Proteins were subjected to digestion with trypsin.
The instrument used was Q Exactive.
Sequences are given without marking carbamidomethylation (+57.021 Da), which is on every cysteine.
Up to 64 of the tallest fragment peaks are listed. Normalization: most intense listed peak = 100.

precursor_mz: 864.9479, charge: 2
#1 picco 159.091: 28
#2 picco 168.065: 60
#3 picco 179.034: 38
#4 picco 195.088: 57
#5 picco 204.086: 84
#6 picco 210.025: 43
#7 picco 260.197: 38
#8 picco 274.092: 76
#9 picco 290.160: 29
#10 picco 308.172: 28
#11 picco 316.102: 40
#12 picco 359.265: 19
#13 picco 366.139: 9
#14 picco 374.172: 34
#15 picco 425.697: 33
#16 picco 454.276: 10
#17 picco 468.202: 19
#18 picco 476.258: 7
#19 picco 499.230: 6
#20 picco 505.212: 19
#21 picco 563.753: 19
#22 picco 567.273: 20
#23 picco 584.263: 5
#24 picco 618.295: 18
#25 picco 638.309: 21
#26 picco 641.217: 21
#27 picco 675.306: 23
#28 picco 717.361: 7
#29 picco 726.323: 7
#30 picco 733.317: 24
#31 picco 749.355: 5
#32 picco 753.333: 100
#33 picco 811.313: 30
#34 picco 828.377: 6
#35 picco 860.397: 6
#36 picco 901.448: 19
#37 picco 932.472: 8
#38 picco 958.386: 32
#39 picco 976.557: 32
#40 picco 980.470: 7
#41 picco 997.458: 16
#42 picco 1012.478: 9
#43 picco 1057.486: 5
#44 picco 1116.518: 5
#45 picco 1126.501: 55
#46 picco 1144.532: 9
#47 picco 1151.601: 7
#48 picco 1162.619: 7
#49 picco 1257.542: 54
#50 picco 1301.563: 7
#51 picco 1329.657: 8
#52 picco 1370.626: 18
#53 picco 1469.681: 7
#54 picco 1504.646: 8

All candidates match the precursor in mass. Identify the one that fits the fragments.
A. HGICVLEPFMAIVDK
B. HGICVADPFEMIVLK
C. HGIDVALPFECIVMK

Choose B, HGICVADPFEMIVLK.

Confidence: high, 99%
Fragment annotation: b7 at 753.333; b2 at 195.088; b10 at 1126.501; b11 at 1257.542; y2 at 260.197; internal-PFE at 374.172; b8 2+ at 425.697; y8 at 976.557; b3-H2O at 290.160; b3 at 308.172; b6 at 638.309; b5 at 567.273; b4 at 468.202; b10 2+ at 563.753; internal-PFEM at 505.212; y3 at 359.265; internal-PFEMI at 618.295; b12 at 1370.626; b9 at 997.458; internal-PFEMIV at 717.361; b13 at 1469.681; y10 at 1162.619; b9 2+ at 499.230